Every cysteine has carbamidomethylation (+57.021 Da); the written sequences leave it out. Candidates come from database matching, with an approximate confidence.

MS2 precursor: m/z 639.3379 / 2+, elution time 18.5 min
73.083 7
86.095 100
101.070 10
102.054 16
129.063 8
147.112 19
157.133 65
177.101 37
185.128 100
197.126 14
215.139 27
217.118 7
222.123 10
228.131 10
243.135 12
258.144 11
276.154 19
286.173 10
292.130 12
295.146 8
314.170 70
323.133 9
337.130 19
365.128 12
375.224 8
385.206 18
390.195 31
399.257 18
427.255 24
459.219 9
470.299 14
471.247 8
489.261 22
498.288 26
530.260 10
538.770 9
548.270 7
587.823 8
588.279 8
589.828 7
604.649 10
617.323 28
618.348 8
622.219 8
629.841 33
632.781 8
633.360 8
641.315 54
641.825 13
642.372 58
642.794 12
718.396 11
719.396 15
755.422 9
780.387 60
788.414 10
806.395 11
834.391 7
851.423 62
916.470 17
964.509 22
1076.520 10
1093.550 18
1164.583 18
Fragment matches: 86.095 = imm. L/I, 185.128 = b2, 314.170 = b3, 157.133 = a2, 851.423 = y7, 780.387 = y6, 390.195 = y3, 617.323 = y5, 498.288 = b5, 427.255 = b4, 489.261 = y4, 964.509 = y8, 147.112 = y1, 276.154 = y2, 1093.550 = y9, 385.206 = internal-AEIA, 399.257 = a4, 1164.583 = y10, 102.054 = imm. E, 470.299 = a5, 292.130 = internal-YQ, 258.144 = y2-H2O, 101.070 = imm. Q, 286.173 = a3, 1076.520 = y9-NH3, 228.131 = internal-QV, 538.770 = y9-NH3 2+, 471.247 = y4-H2O, 834.391 = y7-NH3
Peptide call: LAEIAYQVNEK, 0.99
Modifications: none | Calculated monoisotopic mass: 1276.6663 Da | Bonds covered: 10 of 10 | Protein: ATP-dependent protease ATPase subunit HslU (hslU, A0A7L9GKV6) | Measured neutral mass: 1276.661 Da | Order not fixed by the main ion series: none

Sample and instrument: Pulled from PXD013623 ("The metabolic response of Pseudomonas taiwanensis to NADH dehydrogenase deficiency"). The biological source of the sample is Pseudomonas taiwanensis. Conditions of this sample: strain: VLB120; material: cells. Protease for the digest: trypsin. Which instrument? 6550 iFunnel Q-TOF LC/MS.